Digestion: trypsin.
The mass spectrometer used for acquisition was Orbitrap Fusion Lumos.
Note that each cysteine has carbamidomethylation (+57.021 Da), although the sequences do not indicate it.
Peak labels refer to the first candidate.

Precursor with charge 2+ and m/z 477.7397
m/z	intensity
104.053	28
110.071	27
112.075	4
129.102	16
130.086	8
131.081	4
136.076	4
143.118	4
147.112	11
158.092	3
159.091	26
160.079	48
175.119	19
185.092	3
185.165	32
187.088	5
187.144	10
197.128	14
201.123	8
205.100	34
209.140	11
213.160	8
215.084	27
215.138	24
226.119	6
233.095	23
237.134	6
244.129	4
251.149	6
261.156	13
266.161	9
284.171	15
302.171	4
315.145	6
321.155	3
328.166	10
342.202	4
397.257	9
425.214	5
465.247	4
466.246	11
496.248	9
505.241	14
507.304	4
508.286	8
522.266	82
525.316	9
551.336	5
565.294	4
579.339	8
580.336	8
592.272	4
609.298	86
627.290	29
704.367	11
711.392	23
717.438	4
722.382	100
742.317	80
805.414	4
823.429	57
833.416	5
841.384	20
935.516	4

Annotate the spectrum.
175.119 (y1 +R) | 425.214 (y3 +SY) | 522.266 (y4 +P) | 609.298 (y5 +S) | 722.382 (y6 +L) | 823.429 (y7 +T) | 233.095 (b2 +MT) | 158.092 (y1-NH3) | 321.155 (y2-NH3) | 505.241 (y4-NH3) | 592.272 (y5-NH3) | 704.367 (y6-H2O) | 805.414 (y7-H2O) | 215.084 (b2-H2O) | 328.166 (b3-H2O) | 205.100 (a2) | 185.092 (internal SP) | 187.144 (internal TL-CO) | 197.128 (internal TL-H2O) | 201.123 (internal LS) | 215.138 (internal TL) | 302.171 (internal TLS) | 104.053 (immonium M) | 136.076 (immonium Y)

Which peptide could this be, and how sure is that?
1. MTLSPSYR (very high)

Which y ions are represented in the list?
y1, y3, y4, y5, y6 and y7.

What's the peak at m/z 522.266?
For m/z 522.266, the assignment is y4: the last 4 residues (PSYR), charge 1+.